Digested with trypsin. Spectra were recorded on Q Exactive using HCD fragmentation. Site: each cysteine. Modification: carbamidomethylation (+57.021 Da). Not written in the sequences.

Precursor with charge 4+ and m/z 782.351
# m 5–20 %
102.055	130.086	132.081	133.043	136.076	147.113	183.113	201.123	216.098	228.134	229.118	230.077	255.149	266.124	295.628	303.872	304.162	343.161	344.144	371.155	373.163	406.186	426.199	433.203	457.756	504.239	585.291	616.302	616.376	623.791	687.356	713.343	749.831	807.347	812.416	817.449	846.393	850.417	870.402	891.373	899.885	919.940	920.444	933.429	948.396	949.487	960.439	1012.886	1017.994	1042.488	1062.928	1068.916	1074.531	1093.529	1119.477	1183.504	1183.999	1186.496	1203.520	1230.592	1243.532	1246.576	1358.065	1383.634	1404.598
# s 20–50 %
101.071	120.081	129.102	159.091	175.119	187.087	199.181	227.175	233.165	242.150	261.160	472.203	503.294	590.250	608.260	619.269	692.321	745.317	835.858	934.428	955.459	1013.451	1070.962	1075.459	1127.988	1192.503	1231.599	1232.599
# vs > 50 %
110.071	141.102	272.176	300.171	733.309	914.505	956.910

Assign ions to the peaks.
101.071  imm Q
102.055  imm E
110.071  imm H
120.081  imm F
133.043  imm C(cam)
159.091  imm W
175.119  y1
201.123  int. LD-CO
216.098  int. NT
228.134  int. LN
229.118  int. LD
230.077  int. DN
272.176  a2
300.171  b2
343.161  int. LDN
373.163  y5 2+
406.186  y3
472.203  int. ENDL
590.250  y4-H2O
608.260  y4
623.791  y10 2+
692.321  y11 2+
745.317  y5
749.831  y12 2+
807.347  y13 2+
835.858  y14 2+
891.373  y15-NH3 2+
899.885  y15 2+
948.396  y16-NH3 2+
955.459  y7
956.910  y16 2+
1013.451  y17 2+
1042.488  y8
1070.962  y18 2+
1119.477  y19-NH3 2+
1127.988  y19 2+
1183.504  y20-H2O 2+
1183.999  y20-NH3 2+
1192.503  y20 2+
1246.576  y10
1383.634  y11

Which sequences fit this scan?
LWLDNTENDLNQGDDHGFSPLHW(+15.99)ACR - 0.90